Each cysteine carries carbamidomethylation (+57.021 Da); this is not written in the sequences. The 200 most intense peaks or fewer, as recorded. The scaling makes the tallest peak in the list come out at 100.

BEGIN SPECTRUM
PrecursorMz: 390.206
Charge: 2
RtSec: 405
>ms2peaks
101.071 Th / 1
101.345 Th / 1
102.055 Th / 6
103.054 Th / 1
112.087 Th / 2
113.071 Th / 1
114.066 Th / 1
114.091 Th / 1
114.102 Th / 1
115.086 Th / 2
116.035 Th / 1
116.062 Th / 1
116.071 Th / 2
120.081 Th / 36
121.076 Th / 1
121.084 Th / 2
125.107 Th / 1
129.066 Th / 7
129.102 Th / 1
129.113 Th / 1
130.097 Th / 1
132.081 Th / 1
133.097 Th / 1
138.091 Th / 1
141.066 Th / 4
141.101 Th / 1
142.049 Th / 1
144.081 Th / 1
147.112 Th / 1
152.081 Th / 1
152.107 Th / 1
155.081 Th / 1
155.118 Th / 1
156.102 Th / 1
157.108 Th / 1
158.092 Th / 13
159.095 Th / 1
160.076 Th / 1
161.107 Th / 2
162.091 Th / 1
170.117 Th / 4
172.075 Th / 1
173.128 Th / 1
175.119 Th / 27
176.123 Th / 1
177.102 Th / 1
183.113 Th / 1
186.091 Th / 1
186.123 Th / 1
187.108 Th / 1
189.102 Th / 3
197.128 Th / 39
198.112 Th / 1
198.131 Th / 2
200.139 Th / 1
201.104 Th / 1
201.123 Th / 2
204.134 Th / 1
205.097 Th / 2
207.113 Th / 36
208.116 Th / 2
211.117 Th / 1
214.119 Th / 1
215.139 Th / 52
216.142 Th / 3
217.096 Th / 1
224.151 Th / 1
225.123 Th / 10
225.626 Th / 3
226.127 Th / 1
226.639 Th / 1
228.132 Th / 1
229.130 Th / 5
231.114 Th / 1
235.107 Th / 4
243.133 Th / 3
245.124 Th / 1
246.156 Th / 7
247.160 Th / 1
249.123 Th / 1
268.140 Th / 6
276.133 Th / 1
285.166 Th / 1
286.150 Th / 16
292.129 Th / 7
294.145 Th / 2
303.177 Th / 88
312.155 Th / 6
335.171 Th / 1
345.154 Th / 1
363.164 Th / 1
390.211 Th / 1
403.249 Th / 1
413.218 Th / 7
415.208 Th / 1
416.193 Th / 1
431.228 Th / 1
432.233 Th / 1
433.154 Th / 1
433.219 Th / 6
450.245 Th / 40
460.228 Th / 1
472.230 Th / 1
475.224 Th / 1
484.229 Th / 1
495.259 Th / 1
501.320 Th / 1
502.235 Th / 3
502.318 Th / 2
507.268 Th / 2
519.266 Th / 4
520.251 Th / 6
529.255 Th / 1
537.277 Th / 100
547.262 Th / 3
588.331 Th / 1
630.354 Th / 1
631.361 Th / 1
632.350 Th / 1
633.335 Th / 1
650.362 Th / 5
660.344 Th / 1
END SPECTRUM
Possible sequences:
- ELSFGAR	99%
Modified residues: none
Calculated monoisotopic mass: 778.3974 Da
Cleavages seen: 6 of 6
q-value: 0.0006
Neutral mass: 778.397 Da
Residues the ladder does not order: none
Ion assignments:
101.071	int. GA-CO
102.055	a1
112.087	R-NH3 immonium
120.081	F immonium
121.084	F immonium iso1
129.066	int. GA
129.113	R immonium
157.108	y1-H2O
158.092	y1-NH3
159.095	y1-NH3 iso1
173.128	int. LS-CO
175.119	y1
176.123	y1 iso1
177.102	int. FG-CO
183.113	int. LS-H2O
201.123	int. LS
205.097	int. FG
207.113	int. SF-CO
208.116	int. SF-CO iso1
215.139	a2
216.142	a2 iso1
217.096	int. SF-H2O
225.123	b2-H2O
226.127	b2-H2O iso1
229.130	y2-NH3
235.107	int. SF
243.133	b2
246.156	y2
247.160	y2 iso1
276.133	int. FGA
285.166	y3-H2O
286.150	y3-NH3
292.129	int. SFG
303.177	y3
312.155	b3-H2O
363.164	int. SFGA
432.233	y4-H2O
433.219	y4-NH3
450.245	y4
519.266	y5-H2O
520.251	y5-NH3
537.277	y5
632.350	y6-H2O
633.335	y6-NH3
650.362	y6

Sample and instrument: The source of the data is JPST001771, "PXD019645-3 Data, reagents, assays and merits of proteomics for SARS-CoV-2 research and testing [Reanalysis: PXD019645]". Sample conditions: material: cells. The protein sample was treated with trypsin for digestion. The experiment used Orbitrap Fusion Lumos as its mass spectrometer.